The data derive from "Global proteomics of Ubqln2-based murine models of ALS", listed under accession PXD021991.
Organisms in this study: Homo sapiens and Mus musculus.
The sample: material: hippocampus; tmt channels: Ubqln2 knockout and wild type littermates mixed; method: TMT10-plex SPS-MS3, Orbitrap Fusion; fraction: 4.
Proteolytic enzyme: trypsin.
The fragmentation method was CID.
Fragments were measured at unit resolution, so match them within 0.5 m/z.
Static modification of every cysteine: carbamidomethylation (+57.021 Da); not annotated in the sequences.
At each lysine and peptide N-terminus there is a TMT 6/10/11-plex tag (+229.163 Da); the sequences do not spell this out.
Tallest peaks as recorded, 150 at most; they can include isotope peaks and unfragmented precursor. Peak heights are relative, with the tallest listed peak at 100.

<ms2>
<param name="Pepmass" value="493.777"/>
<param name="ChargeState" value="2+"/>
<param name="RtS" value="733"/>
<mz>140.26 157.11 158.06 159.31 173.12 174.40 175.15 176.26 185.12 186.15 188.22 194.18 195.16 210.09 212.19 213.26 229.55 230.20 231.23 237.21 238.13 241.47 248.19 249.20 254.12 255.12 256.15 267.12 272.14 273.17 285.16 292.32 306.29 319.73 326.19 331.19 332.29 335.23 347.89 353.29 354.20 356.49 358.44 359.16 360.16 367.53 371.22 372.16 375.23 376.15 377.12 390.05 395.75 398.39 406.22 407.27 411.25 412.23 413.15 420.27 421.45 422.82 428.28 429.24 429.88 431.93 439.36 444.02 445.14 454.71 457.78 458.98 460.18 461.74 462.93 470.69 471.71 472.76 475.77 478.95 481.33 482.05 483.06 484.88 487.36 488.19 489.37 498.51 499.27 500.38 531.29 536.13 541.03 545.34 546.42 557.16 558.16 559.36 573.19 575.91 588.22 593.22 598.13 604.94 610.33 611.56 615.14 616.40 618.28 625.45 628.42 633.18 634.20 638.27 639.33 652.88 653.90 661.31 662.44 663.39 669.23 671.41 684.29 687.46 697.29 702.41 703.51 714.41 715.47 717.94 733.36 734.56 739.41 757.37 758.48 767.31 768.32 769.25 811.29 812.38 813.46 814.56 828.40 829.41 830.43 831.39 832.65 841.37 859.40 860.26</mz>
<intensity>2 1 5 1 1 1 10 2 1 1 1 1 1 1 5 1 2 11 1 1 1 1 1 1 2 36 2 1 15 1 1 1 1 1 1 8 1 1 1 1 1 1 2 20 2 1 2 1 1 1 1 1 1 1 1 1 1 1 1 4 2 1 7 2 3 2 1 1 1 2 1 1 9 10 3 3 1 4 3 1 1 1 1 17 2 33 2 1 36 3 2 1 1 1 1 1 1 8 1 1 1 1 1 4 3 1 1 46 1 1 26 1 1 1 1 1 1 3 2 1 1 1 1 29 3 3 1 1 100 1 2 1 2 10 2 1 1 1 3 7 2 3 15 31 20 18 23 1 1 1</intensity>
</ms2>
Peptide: EEAGVPR (near certain)
Theoretical neutral mass: 985.5395 Da
Explained intensity: 63%
Cleavages seen: 6 of 6
From protein: Liprin-alpha-3 (Ppfia3, P60469)
Location: 698-704
Protein's organism: Mus musculus
Observed mass: 985.539 Da
Identified fragments: b(5) = 715.47 | b(4) = 616.40 | y(2)-NH3 = 255.12 | y(5) = 499.27 | b(2) = 488.19 | a(5) = 687.46 | y(6) = 628.42 | b(1) = 359.16 | precursor-H2O 2+ = 484.88 | y(2) = 272.14 | y(1) = 175.15 | a(2) = 460.18 | a(1) = 331.19 | b(3) = 559.36 | b(6) = 812.38 | y(4) = 428.28 | y(1)-NH3 = 158.06 | y(5) isotope = 500.38 | b(5)-H2O = 697.29 | y(6)-H2O = 610.33 | y(3) = 371.22 | b(2) isotope = 489.37 | b(1) isotope = 360.16 | y(4) isotope = 429.24 | b(6) isotope = 813.46 | y(3) isotope = 372.16